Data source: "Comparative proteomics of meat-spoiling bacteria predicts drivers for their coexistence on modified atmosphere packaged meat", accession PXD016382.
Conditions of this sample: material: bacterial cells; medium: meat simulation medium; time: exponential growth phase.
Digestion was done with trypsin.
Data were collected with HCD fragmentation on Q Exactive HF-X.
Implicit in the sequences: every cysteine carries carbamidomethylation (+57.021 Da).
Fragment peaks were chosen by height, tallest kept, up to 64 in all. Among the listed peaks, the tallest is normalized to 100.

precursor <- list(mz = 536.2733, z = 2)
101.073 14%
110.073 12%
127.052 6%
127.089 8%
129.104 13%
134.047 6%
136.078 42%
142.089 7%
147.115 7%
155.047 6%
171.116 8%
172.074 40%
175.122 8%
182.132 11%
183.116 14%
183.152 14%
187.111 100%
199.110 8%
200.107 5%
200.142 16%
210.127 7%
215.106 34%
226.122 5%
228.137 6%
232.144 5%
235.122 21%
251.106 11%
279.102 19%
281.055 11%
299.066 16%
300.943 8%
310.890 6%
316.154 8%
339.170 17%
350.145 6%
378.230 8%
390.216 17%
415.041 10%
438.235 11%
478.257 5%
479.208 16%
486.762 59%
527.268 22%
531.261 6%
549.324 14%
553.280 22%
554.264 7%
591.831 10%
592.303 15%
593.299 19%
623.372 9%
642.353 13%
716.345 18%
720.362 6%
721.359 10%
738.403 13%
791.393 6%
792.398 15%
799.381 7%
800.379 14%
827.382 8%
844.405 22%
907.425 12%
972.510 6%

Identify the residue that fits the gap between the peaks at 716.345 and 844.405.
The spacing of 128.060 matches glutamine (Q), whose residue mass is 128.059.

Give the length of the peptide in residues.
Peptide length = 9 residues.

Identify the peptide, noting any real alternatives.
QVQYYGTGR
Estimated probability: 99%

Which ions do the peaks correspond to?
{"136.078": "immonium Y", "553.280": "y5", "844.405": "y7", "527.268": "precursor-H2O++", "716.345": "y6", "390.216": "y4", "339.170": "b3-NH3", "200.142": "a2", "101.073": "a1", "827.382": "y7-NH3", "175.122": "y1", "210.127": "b2-H2O", "554.264": "VQYY internal", "228.137": "b2", "232.144": "y2"}

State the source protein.
Small ribosomal subunit protein uS9 (rpsI, A0A1D2KUU8, Brochothrix thermosphacta), residues 3 to 11.